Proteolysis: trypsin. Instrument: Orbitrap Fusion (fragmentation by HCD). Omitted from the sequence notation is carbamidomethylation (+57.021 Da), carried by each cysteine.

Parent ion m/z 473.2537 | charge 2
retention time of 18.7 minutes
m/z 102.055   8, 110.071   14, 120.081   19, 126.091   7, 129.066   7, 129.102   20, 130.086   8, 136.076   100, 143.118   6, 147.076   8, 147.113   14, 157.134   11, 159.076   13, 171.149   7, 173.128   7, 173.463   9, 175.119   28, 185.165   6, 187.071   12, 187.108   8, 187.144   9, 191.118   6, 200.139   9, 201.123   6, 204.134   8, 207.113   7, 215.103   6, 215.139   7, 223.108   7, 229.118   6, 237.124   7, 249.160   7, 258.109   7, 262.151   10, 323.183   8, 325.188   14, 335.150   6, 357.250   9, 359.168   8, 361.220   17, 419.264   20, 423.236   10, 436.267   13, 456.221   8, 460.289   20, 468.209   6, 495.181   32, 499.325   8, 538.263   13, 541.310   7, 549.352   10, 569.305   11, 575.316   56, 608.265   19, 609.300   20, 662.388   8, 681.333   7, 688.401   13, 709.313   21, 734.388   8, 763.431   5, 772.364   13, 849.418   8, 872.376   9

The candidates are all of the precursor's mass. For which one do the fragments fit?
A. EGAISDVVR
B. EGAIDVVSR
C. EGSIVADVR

EGAIDVVSR, candidate B. Count the b and y ions that match: 5 for A, 8 for B and 2 for C.

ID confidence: 99%
Labelled peaks:
102.055	a1
159.076	a2
175.119	y1
187.071	b2
258.109	b3
262.151	y2
361.220	y3
460.289	y4
468.209	b5-H2O
575.316	y5
688.401	y6